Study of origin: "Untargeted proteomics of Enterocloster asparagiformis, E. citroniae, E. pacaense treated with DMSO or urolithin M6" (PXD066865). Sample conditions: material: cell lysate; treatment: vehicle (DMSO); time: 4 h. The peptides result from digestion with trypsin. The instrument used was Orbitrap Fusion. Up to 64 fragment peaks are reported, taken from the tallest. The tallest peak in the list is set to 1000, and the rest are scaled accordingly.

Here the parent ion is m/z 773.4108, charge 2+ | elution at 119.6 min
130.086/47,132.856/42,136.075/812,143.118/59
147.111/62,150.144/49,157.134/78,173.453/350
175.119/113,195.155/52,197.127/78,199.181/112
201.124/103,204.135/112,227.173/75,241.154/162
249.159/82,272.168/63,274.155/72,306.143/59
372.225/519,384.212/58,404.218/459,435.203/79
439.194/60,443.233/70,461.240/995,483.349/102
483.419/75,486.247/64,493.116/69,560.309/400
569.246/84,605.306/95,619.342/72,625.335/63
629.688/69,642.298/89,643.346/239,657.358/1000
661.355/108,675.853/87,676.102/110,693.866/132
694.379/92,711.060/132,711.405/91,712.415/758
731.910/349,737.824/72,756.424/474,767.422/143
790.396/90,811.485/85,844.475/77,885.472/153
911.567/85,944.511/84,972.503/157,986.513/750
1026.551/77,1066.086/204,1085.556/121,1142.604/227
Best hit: (fo)-VLYGVTEVPSTPAGK [probable]
PTMs: formylation on the N-terminus
Elemental formula: C70H112N16O23
Calculated monoisotopic mass: 1544.8086 Da
Precursor error: -1.0 ppm
Precursor neutral mass: 1544.807 Da
Residues the ladder does not order: V1-L2, S10-T11, P12-A13
Peak labels:
y(1)-17: 130.086
immonium Y: 136.075
y(1): 147.111
int(VP): 197.127
int(VT): 201.124
y(2): 204.135
b(2): 241.154
y(4): 372.225
b(3): 404.218
y(9)^2: 443.233
b(4): 461.240
b(5): 560.309
b(6)-18: 643.346
y(7): 657.358
b(6): 661.355
y(8): 756.424
b(7): 790.396
y(9): 885.472
b(9): 986.513
y(12): 1142.604